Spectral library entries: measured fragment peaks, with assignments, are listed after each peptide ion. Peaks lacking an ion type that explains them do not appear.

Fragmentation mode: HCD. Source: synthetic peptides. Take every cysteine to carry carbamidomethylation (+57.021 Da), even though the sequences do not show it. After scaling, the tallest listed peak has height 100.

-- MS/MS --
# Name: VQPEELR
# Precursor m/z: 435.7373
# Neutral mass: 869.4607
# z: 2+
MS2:
(175.1188 2) y1
(200.1392 3) a2
(211.1075 13) b2-NH3
(228.1341 23) b2
(288.2025 5) y2
(322.1738 22) y5++
(356.1443 1) int(PEE)
(377.1978 4) y6-H2O++
(417.2450 3) y3
(546.2880 3) y4
(626.3158 2) y5-NH3
(643.3402 100) y5
(754.3736 3) y6-NH3
P(correct): 99%

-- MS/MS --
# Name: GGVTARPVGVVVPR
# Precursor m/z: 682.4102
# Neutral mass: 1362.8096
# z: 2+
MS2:
(112.0856 6) immonium R-NH3
(155.0812 10) int(TA-H2O)
(158.0906 5) y1-NH3
(173.0918 7) int(TA)
(175.1184 20) y1
(186.1225 5) a3
(201.1213 5) int(VT)
(214.1172 11) b3
(255.1447 46) y2-NH3
(272.1710 35) y2
(297.1547 7) b4-H2O
(315.1655 13) b4
(353.2158 5) int(PVGV)
(354.2120 6) y3-NH3
(368.1898 6) b5-H2O
(371.2407 7) y3
(386.2006 5) b5
(398.2308 7) b9++
(447.7641 8) b10++
(452.2858 7) int(PVGVV)
(470.3072 5) y4
(481.3032 9) y9-NH3++
(514.3069 6) a6
(525.3292 5) y10++
(542.3043 18) b6
(551.3517 5) int(PVGVVV)
(626.3965 13) y6
(673.4084 14) prec-H2O++
(725.4669 6) y7
(795.4442 10) b9
(822.5182 100) y8
(894.5123 28) b10
(961.5944 13) y9-NH3
(965.5881 19) a11
(993.5825 31) b11
(1032.6285 13) y10-NH3
(1064.6566 43) a12
(1092.6503 30) b12
(1133.6743 10) y11-NH3
P(correct): 99%

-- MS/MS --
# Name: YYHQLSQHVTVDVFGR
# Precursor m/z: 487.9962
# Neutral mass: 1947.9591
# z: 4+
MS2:
(110.0709 8) immonium H
(120.0805 28) immonium F
(136.0755 11) immonium Y
(158.0921 2) y1-NH3
(173.1282 3) int(LS-CO)
(175.1185 7) y1
(190.1075 11) y3++
(201.1234 2) int(LS)
(232.1399 41) y2
(239.6418 4) y4++
(299.1382 6) a2
(301.1283 3) int(YH)
(327.1337 3) b2
(362.1817 4) y3-NH3
(379.2079 100) y3
(386.1900 3) b9+++
(419.8741 5) b10+++
(457.2380 2) int(QLSQ)
(464.1912 8) b3
(466.2410 4) int(HQLS)
(478.2762 18) y4
(491.2370 6) b12+++
(529.2449 17) b8++
(541.6176 2) y14+++
(570.2720 2) b9-NH3++
(573.2881 12) b14+++
(578.7794 15) b9++
(592.2504 4) b4
(593.3054 16) y5
(595.9750 4) y15+++
(620.2972 19) b10-H2O++
(629.3010 22) b10++
(669.8312 9) b11-H2O++
(678.8361 4) b11++
(692.3760 3) y6
(705.3372 4) b5
(727.3452 4) b12-H2O++
(727.8394 6) b12-NH3++
(736.3475 72) b12++
(776.8790 2) b13-H2O++
(785.8837 4) b13++
(786.3845 6) b13++ 13C
(793.4168 6) y7
(920.4158 4) b7
P(correct): 99%